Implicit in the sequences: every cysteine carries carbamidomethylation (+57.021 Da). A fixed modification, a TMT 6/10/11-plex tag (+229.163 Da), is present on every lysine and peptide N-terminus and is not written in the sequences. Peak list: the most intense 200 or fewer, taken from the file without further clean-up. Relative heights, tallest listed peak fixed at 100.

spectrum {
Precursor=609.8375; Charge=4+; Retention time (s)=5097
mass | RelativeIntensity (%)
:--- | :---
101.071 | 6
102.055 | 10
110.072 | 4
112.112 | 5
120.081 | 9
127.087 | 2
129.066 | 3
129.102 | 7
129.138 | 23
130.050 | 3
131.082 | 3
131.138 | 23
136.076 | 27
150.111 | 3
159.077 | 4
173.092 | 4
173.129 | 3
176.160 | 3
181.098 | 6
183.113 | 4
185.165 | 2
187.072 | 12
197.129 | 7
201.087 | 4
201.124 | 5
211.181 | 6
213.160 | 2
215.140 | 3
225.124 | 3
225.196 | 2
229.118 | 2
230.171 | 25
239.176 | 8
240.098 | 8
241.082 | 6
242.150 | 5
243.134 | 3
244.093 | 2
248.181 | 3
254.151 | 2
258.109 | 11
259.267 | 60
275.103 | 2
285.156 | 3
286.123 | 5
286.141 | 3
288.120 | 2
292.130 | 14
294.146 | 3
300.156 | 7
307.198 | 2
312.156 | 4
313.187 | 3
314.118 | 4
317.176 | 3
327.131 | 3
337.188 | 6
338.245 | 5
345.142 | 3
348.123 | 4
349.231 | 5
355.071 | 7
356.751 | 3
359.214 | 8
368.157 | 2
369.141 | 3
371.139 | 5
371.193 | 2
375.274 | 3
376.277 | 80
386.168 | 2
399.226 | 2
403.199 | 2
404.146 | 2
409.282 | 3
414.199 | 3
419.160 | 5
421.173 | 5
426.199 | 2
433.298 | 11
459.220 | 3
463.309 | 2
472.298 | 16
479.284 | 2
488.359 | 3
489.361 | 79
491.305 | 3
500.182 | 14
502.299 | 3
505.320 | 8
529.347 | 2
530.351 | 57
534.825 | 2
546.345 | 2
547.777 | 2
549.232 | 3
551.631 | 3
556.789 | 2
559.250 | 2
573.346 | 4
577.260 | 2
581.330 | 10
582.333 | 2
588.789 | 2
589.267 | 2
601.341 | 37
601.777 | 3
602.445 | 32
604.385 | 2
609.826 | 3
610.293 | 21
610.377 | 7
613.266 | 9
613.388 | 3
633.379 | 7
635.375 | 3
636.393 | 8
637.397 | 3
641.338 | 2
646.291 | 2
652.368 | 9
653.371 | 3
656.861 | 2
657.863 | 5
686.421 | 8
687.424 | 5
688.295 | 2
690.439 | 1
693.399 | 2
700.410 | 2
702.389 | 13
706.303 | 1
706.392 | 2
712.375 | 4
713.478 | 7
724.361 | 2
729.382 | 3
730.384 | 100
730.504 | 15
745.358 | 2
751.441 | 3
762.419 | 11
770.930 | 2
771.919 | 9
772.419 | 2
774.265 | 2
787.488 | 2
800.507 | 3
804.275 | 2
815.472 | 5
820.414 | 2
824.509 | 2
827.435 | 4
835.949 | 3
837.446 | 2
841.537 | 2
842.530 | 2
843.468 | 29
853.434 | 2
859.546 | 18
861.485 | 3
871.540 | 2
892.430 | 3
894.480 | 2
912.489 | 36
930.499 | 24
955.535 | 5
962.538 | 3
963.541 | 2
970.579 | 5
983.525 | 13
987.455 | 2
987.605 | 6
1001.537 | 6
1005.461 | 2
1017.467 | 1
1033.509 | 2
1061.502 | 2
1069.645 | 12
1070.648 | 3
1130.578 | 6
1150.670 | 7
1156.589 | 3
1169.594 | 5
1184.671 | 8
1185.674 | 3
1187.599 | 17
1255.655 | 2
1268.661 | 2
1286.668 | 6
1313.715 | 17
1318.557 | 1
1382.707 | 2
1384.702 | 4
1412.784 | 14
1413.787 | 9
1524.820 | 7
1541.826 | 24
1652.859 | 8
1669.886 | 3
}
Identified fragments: 376.277 (y1) | 489.361 (y2) | 602.445 (y3) | 730.504 (y4) | 859.546 (y5) | 987.605 (y6) | 1150.670 (y7) | 359.214 (b1) | 472.298 (b2) | 601.341 (b3) | 730.384 (b4) | 843.468 (b5) | 930.499 (b6) | 1001.537 (b7) | 1130.578 (b8) | 1187.599 (b9) | 1286.668 (b10) | 713.478 (y4-NH3) | 841.537 (y5-H2O) | 970.579 (y6-NH3) | 712.375 (b4-H2O) | 912.489 (b6-H2O) | 983.525 (b7-H2O) | 1169.594 (b9-H2O) | 1268.661 (b10-H2O) | 573.346 (a3) | 702.389 (a4) | 815.472 (a5) | 131.082 (int(SA-CO)) | 159.077 (int(SA)) | 173.092 (int(AE-CO)) | 173.129 (int(LS-CO)) | 183.113 (int(LS-H2O)) | 187.072 (int(EG)) | 201.087 (int(AE)) | 201.124 (int(LS)) | 215.140 (int(LE-CO)) | 225.124 (int(LE-H2O)) | 240.098 (int(QE-H2O)) | 242.150 (int(QI)) | 243.134 (int(LE)) | 258.109 (int(QE)) | 286.141 (int(EGV)) | 288.120 (int(SAE)) | 292.130 (int(YQ)) | 345.142 (int(SAEG)) | 368.157 (int(QEQ-H2O)) | 371.193 (int(EQI)) | 386.168 (int(QEQ)) | 421.173 (int(YQE)) | 549.232 (int(YQEQ)) | 101.071 (Q immonium) | 102.055 (E immonium) | 136.076 (Y immonium) | 230.171 (cleaved tag) | 129.138 (tag reporter) | 131.138 (tag reporter)
Sequence: ELEELSAEGVYQEQILK, probability 99%
Molecular formula: C103[13C]8H180N22[15N]2O36; Mass error: +0.3 ppm; Bonds covered: 16 of 16; Protein match: Bifunctional cytochrome P450/NADPH--P450 reductase 1 (cypD, O08394); Position in protein: 792-808; Taxon: Bacillus subtilis; Order not shown by the fragments: none

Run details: The biological material was derived from Bacillus subtilis PY79. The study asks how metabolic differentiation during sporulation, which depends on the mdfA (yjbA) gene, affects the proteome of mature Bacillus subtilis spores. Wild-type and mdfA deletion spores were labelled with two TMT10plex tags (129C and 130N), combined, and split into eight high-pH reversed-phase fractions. Recorded for this sample: strain: PY79; material: mature spores; extract: high pH reversed-phase peptide fraction; fraction: 2. Digested with trypsin. Measured on Orbitrap Fusion.